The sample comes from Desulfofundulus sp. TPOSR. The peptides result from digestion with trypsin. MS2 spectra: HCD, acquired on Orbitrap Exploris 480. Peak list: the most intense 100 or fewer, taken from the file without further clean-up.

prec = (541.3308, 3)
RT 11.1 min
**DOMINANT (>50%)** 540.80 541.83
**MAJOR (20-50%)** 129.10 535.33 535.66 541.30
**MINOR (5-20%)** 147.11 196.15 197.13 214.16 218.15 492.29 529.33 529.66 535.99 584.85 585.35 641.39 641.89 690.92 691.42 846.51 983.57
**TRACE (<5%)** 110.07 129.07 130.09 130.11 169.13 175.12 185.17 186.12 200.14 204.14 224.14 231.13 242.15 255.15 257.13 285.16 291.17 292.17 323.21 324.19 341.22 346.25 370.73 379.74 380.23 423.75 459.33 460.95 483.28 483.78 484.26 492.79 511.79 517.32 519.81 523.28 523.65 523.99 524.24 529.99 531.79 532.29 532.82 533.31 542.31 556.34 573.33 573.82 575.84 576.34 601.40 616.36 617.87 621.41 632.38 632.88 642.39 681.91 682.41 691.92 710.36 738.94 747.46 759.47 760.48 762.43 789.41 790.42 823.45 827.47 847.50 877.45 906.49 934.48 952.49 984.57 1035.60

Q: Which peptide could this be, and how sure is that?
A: QIVIGKHSGTAALKAK
Reliability: 0.99

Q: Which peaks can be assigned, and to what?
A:
- 110.07: imm(H)
- 129.10: y1-H2O
- 130.09: y1-NH3
- 130.11: y1-H2O+i
- 147.11: y1
- 186.12: int GK
- 200.14: y2-H2O
- 214.16: a2
- 218.15: y2
- 224.14: b2-H2O
- 242.15: b2
- 323.21: b3-H2O
- 324.19: b3-NH3
- 341.22: b3
- 346.25: y3
- 379.74: b7-H2O(2+)
- 380.23: b7-NH3(2+)
- 423.75: y9(2+)
- 459.33: y4
- 460.95: y14(3+)
- 483.28: y10-H2O(2+)
- 483.78: y10-H2O(2+)+i
- 492.29: y10(2+)
- 492.79: y10(2+)+i
- 535.33: prec-H2O(3+)
- 535.66: prec-NH3(3+)
- 535.99: prec-NH3(3+)+i
- 573.33: b12-H2O(2+)
- 573.82: b12-H2O(2+)+i
- 575.84: y12-H2O(2+)
- 576.34: y12-H2O(2+)+i
- 584.85: y12(2+)
- 585.35: y12(2+)+i
- 601.40: y6
- 621.41: b6-H2O
- 632.38: y13-H2O(2+)
- 632.88: y13-H2O(2+)+i
- 641.39: y13(2+)
- 641.89: y13(2+)+i
- 642.39: y13(2+)+2i
- 681.91: y14-H2O(2+)
- 682.41: y14-H2O(2+)+i
- 690.92: y14(2+)
- 691.42: y14(2+)+i
- 691.92: y14(2+)+2i
- 747.46: y15(2+)
- 759.47: y8
- 760.48: y8+i
- 846.51: y9
- 847.50: y9+i
- 983.57: y10
- 984.57: y10+i